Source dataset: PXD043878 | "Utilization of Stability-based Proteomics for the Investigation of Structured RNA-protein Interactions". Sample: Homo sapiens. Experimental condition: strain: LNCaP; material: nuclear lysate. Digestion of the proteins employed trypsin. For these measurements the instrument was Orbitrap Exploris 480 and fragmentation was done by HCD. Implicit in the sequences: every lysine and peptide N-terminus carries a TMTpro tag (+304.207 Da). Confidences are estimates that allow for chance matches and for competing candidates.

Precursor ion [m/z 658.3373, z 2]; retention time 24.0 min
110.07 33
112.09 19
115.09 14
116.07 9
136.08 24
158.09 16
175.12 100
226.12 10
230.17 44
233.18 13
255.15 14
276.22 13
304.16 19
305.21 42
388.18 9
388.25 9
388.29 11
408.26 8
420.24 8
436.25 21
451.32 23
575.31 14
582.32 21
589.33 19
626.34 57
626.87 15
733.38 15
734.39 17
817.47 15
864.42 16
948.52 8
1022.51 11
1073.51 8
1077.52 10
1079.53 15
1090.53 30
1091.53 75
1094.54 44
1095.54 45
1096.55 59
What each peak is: y1 = 175.12 | y2 = 304.16 | y5 = 575.31 | y7 = 733.38 | b1 = 436.25 | y1-NH3 = 158.09 | y3-NH3 = 388.18 | b5-CH4SO = 734.39 | b7-CH4SO = 948.52 | a1 = 408.26 | a3 = 626.34 | Imm-R-NH3 = 112.09 | tag ion = 305.21
Putative IDs:
  MM(+15.99)ASGLTER | 0.55
  M(+15.99)MASGLTER | 0.45
The doubt is over which residue is modified.
Protein's organism: Homo sapiens
Measured neutral mass: 1314.660 Da